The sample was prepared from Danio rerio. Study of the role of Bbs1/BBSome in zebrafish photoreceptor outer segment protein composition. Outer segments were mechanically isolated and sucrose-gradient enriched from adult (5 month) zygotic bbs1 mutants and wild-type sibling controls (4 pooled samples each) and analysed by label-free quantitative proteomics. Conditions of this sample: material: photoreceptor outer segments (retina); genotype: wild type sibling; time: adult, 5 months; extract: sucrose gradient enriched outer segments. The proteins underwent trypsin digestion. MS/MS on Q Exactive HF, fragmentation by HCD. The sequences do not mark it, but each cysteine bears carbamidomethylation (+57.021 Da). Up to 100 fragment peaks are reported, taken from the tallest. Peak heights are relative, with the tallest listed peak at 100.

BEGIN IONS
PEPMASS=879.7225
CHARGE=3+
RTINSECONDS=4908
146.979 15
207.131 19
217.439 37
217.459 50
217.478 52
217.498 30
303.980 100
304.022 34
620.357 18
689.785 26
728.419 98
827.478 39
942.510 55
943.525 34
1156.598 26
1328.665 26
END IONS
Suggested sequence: SEQDENM[Oxidation]LQM[Oxidation]AGDDVDVPEELLK (toss-up, 60%); none of these (toss-up, 40%)
Observed mass: 2636.146 Da
Peak assignments:
y6	728.419
y7	827.478
y8	942.510
y10	1156.598
y12	1328.665